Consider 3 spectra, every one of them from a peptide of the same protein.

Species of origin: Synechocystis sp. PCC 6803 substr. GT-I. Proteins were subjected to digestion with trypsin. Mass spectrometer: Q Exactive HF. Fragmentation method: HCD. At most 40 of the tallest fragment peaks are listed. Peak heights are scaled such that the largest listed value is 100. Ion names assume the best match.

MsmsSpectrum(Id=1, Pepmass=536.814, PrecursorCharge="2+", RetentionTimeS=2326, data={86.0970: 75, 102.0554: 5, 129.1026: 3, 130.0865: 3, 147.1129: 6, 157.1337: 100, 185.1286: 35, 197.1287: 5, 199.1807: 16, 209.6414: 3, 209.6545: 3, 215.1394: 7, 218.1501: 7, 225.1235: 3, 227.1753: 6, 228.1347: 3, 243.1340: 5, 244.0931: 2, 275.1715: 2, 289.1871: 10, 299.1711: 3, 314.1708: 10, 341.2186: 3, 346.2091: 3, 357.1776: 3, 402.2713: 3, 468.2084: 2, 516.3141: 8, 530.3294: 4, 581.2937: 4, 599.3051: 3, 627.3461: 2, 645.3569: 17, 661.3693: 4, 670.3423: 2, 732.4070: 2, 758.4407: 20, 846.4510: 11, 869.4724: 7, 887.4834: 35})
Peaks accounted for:
86.0970: immonium L/I
129.1026: y_1-18
130.0865: y_1-17
147.1129: y_1
199.1807: a_2
227.1753: b_2
275.1715: y_2
299.1711: internal-LNA
341.2186: b_3
346.2091: y_3
530.3294: y_5
661.3693: y_6
732.4070: y_7
846.4510: y_8
Hits:
1. ILNAMALAQK (secure)

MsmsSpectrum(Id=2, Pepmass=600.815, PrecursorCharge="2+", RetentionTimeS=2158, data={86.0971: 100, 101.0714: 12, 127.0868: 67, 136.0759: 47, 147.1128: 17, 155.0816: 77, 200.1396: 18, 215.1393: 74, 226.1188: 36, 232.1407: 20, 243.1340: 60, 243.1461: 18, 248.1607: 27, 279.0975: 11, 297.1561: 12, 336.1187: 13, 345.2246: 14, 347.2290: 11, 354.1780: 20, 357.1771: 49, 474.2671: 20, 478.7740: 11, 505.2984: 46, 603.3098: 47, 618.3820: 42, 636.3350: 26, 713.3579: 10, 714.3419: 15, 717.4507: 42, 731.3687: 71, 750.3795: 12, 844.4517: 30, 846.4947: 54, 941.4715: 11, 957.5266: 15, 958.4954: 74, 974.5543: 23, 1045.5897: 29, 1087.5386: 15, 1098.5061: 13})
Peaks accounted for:
86.0971: immonium L/I
101.0714: immonium Q
215.1393: a_2
232.1407: y_2
243.1340: b_2
345.2246: y_3
357.1771: b_3
474.2671: y_4
603.3098: y_5
713.3579: y_6-18
714.3419: y_6-17
731.3687: y_6
844.4517: y_7
941.4715: y_8-17
958.4954: y_8
1087.5386: y_9
Hits:
1. LENLQEELGR (secure)
Probably co-isolated: GPAQEVIGTVTK [z=2] - y_1 147.1128, b_2 155.0816, b_3 226.1188, y_2 248.1607, y_3 347.2290, b_4 354.1780, y_5 505.2984, y_6 618.3820, y_7 717.4507, y_8 846.4947, y_9 974.5543, y_10 1045.5897

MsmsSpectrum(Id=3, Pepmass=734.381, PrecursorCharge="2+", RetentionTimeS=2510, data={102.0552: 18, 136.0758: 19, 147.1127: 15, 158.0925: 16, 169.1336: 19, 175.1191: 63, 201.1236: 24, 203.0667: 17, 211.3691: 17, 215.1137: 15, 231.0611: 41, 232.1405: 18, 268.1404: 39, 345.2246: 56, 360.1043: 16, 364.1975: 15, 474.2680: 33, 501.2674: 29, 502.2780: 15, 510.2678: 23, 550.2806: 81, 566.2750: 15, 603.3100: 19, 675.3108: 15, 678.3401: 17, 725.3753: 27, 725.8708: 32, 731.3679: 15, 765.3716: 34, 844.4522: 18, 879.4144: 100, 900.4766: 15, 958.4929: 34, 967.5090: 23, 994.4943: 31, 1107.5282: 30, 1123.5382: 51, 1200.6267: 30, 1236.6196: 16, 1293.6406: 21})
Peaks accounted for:
102.0552: immonium E
158.0925: y_1-17
175.1191: y_1
215.1137: y_2-17
232.1405: y_2
268.1404: b_2
345.2246: y_3
364.1975: b_3-17
474.2680: y_4
510.2678: b_4
603.3100: y_5
725.3753: precursor-18^2
725.8708: precursor-17^2
731.3679: y_6
844.4522: y_7
958.4929: y_8
994.4943: b_8
1123.5382: b_9
1200.6267: y_10
1236.6196: b_10
1293.6406: b_11
Hits:
1. (-17.03)-QRLENLQEELGR (secure)

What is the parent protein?
Long-chain acyl-[acyl-carrier-protein] reductase (sll0209, Q55687).

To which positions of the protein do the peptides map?
ILNAMALAQK (81-90), QRLENLQEELGR (192-203), LENLQEELGR (194-203).

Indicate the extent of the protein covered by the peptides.
Sequence coverage: 22/340 residues, 6%.